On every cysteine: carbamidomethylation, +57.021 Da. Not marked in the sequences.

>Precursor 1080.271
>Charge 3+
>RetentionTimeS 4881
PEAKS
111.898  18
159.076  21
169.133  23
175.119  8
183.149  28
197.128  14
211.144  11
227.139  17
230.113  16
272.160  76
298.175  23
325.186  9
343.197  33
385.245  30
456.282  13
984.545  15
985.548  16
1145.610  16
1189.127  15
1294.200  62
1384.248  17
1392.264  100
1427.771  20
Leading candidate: SALIAPVPISPNAIQQIVNRGDTFSIFLTR
Estimated probability: 0.90
Other possibilities: none close
Calculated monoisotopic mass: 3237.7874 Da
Backbone bonds with an ion: 9 of 29
Source protein: DUF1400 domain-containing protein (Synpcc7942_0391, Q31R96)
Protein's organism: Synechococcus elongatus
Observed mass: 3237.791 Da
Order taken from the database: S1-A2, P6-V7, P8-I9, P11-D22, T23-T29
Fragment assignments: 159.08 is b2+, 169.13 is internal PV-CO, 175.12 is y1+, 183.15 is internal PI-CO, 197.13 is internal PV, 211.14 is internal PI, 272.16 is b3+, 298.18 is internal PIS, 385.25 is b4+, 456.28 is b5+, 984.55 is y8+, 985.55 is y8+ iso1, 1145.61 is y20++, 1189.13 is y21++, 1294.20 is y23++, 1392.26 is y25++, 1427.77 is y26++

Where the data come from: Source species: Synechococcus elongatus PCC 7942 = FACHB-805. Sample conditions: strain: PCC 7942; material: isolated thylakoid membranes; genotype: wild type; medium: BG11; treatment: growth light (40 µmol photons m-2 s-1); time: 14 days. The digest was prepared with trypsin. Spectra were acquired on Q Exactive.